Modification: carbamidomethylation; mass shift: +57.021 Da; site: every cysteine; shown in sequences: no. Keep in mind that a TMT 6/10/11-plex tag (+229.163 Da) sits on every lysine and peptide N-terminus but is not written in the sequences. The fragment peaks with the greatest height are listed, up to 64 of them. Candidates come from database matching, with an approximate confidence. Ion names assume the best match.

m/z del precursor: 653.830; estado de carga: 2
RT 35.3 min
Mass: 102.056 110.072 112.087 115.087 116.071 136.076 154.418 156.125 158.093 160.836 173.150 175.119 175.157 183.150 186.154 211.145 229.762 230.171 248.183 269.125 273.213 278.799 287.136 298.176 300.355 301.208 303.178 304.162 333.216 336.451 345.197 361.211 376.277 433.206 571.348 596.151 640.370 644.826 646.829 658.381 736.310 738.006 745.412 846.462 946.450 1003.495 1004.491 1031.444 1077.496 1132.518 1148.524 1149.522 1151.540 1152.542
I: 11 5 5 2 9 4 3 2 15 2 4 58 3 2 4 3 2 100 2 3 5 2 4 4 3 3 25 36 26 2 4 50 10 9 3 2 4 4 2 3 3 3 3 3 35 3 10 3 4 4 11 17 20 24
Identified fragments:
y1	175.12
y2	304.16
y3	433.21
y6	736.31
y8	946.45
b1	361.21
b3	571.35
b4	658.38
b5	745.41
b7	1003.50
y1-NH3	158.09
y2-NH3	287.14
b4-H2O	640.37
a1	333.22
p-H2O++	644.83
internal-PL-CO	183.15
internal-PL	211.15
internal-PLS	298.18
immonium E	102.06
immonium R-NH3	112.09
tag ion	230.17
Candidate sequences:
  MPLSSEEER 0.99
Chemical formula: C51[13C]4H92N13[15N]O20S; Explained intensity: 66%; Precursor neutral mass: 1305.645 Da; Order taken from the database: P2-L3

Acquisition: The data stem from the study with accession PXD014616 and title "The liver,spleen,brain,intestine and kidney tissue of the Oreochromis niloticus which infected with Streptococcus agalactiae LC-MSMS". The sample was sourced from Oreochromis niloticus niloticus. Sample conditions: fraction: 5. Digestion of the proteins employed trypsin. The measurements used Q Exactive as the mass spectrometer and HCD for fragmentation.